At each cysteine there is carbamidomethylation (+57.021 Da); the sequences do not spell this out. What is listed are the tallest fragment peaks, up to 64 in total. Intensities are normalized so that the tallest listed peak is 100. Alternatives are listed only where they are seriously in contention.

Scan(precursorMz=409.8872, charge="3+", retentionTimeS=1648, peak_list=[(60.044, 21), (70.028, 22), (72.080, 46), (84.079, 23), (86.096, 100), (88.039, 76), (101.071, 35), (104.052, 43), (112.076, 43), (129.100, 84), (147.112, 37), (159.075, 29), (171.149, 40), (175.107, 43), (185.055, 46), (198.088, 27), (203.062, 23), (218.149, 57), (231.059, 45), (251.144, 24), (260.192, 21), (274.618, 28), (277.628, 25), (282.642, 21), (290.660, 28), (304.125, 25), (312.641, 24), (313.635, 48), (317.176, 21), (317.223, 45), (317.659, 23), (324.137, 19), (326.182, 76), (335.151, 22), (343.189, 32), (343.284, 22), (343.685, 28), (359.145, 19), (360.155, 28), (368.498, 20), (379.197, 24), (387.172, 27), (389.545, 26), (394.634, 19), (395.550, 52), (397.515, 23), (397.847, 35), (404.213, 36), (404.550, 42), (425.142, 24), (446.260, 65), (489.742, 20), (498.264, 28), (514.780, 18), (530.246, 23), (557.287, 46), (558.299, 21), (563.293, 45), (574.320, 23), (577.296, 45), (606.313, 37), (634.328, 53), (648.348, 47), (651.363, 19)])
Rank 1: SAHIK[+43.0058]AMEVAK
Estimated confidence: 80%
Runners-up: [+43.0058]-SAHIKAMEVAK, 5%
The site of the modification is ambiguous.
Protein match: fructokinase (L484_003616, W9RP12); Residues: 155-165; Measured neutral mass: 1226.640 Da
Annotation, taking the likeliest candidate:
y1 147.112
y2 218.149
y3 317.223
y4 446.260
y5 577.296
y6 648.348
b2 159.075
b5(2+) 290.660
b6 651.363
b6(2+) 326.182
b5-17 563.293
b6-17 634.328
b6-18(2+) 317.176
a1 60.044
p-17(3+) 404.213
internal MEV 360.155
imm(V) 72.080
imm(K-17) 84.079
imm(L/I) 86.096
imm(M) 104.052
p-17(3+) 13C 404.550

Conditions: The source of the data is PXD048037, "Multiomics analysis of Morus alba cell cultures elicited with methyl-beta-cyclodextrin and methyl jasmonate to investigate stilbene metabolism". Source organism: Morus alba. Conditions of this sample: material: suspension culture cells; extract: total protein, phenol extraction, tryptic digest. The peptides come from proteins digested with trypsin. Recorded with CID fragmentation (instrument: 6550 iFunnel Q-TOF LC/MS).